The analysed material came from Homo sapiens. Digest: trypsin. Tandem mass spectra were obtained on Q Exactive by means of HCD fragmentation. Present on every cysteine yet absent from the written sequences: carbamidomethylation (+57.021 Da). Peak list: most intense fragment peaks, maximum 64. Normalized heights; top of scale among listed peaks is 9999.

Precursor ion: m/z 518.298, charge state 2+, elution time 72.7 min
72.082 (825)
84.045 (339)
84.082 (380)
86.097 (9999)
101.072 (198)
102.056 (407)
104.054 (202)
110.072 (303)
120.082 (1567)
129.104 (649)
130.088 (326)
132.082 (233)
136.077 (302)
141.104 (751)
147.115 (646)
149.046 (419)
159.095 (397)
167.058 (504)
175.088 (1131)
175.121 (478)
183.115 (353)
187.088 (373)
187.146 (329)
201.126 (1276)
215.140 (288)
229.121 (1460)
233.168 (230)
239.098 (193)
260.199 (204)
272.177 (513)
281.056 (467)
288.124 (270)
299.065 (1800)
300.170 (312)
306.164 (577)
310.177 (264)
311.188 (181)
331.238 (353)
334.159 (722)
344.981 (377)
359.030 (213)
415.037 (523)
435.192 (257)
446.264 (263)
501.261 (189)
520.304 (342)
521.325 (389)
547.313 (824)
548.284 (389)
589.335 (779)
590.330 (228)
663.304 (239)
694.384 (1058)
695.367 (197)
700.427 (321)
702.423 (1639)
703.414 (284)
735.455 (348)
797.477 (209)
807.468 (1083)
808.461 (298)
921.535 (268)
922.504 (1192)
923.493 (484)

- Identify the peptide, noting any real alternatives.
  IDLFTDAIK
P(correct): 99%
Could also be: n/a

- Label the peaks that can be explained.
  immonium K-NH3 (84.082), immonium L/I (86.097), immonium F (120.082), y1-H2O (129.104), y1-NH3 (130.088), y1 (147.115), a2 (201.126), b2 (229.121), y2 (260.199), int TDA (288.124), y3 (331.238), int FTDA (435.192), y4 (446.264), y5 (547.313), b5 (590.330), y6 (694.384), y7 (807.468), y8 (922.504)